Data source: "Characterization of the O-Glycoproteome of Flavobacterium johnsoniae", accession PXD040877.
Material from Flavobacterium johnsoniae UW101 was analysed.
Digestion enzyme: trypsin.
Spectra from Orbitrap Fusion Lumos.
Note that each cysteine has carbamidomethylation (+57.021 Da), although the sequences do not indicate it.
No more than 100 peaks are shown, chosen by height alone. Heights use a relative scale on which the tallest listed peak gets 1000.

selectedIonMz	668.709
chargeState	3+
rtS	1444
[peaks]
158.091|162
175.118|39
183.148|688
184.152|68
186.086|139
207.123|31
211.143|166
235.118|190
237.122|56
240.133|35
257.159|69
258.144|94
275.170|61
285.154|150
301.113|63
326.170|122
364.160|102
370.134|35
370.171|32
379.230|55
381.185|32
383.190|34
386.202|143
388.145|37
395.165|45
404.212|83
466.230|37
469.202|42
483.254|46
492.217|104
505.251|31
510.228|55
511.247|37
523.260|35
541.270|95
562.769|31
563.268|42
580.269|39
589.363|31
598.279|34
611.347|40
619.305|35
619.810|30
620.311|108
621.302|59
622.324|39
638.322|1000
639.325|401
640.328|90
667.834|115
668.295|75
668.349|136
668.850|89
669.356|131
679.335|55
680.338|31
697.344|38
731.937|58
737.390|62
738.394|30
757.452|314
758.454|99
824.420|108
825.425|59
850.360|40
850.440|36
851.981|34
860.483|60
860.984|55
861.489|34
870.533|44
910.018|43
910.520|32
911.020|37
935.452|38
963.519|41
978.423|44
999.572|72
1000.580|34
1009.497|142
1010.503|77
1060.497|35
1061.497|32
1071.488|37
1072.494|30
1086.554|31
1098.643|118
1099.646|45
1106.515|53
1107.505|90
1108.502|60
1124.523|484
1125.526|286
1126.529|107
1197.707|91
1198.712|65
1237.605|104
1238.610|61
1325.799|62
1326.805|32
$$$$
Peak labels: 589.363 y5 | 757.452 y7 | 379.230 y7 2+ | 870.533 y8 | 999.572 y9 | 1098.643 y10 | 1197.707 y11 | 1325.799 y12 | 731.937 y13 2+ | 860.483 y16 2+ | 910.018 y17 2+ | 186.086 b2 | 285.154 b3 | 404.212 b8 2+ | 851.981 y16-NH3 2+ | 158.091 a2 | 257.159 a3 | 370.171 int PASN | 381.185 int N[Deamidated]HK | 386.202 int ASNL | 395.165 int AAN[Deamidated]H | 483.254 int PASNL | 611.347 int PASNLK | 758.454 y7 M+1 | 860.984 y16 2+ M+1 | 861.489 y16 2+ M+2 | 910.520 y17 2+ M+1 | 911.020 y17 2+ M+2 | 1000.580 y9 M+1 | 1099.646 y10 M+1 | 1198.712 y11 M+1 | 1326.805 y12 M+1
Leading candidate: NAVAAN[Deamidated]HKVVEIPASNLKK
Conf.: 0.95
Modifications: deamidation on N6 | Theoretical neutral mass: 2003.1164 Da | Bonds covered: 10 of 18 | From protein: Small ribosomal subunit protein uS8 (rpsH, A5FN07) | Protein positions: 15-33 | Protein's organism: Flavobacterium johnsoniae | Measured neutral mass: 2003.105 Da